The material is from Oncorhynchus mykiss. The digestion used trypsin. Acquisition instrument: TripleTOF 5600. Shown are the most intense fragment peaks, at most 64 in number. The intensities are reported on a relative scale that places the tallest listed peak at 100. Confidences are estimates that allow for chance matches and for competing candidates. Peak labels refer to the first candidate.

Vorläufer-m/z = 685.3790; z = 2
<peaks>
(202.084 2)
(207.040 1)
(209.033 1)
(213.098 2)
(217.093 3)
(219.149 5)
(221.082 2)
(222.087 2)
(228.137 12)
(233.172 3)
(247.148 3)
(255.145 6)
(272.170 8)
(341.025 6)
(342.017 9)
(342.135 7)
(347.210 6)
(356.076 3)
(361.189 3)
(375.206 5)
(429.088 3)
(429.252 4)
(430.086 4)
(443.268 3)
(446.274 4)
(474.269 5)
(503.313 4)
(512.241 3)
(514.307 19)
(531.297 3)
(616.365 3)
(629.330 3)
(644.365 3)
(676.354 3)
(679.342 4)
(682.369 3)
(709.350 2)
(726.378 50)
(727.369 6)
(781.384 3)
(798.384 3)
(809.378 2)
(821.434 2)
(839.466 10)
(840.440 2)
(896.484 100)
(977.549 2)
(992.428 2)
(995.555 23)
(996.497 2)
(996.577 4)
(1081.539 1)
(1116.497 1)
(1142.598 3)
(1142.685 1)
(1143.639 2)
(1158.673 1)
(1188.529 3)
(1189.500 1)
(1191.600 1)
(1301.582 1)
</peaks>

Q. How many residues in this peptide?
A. A total of 13 residues.

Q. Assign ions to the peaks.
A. 272.17 (y2 +PR); 514.31 (y4 +EI); 629.33 (y5 +D); 726.38 (y6 +P); 839.47 (y7 +L); 896.48 (y8 +G); 995.56 (y9 +V); 228.14 (b3 +GGL); 375.21 (b4 +F); 474.27 (b5 +V); 531.30 (b6 +G); 644.37 (b7 +L); 255.15 (y2-NH3); 709.35 (y6-NH3); 977.55 (y9-H2O); 347.21 (a4); 219.15 (internal FV-CO); 247.15 (internal FV)

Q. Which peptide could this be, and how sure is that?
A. GGLFVGLPDEIPR [99%]

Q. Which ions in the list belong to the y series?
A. y2, y4, y5, y6, y7, y8 and y9.

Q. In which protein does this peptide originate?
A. Epoxide hydrolase 2, cytoplasmic (A0A8K9X8R3), residues 983 to 995 (other genes whose proteins hold it: 2).

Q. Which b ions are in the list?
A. b3, b4, b5, b6 and b7.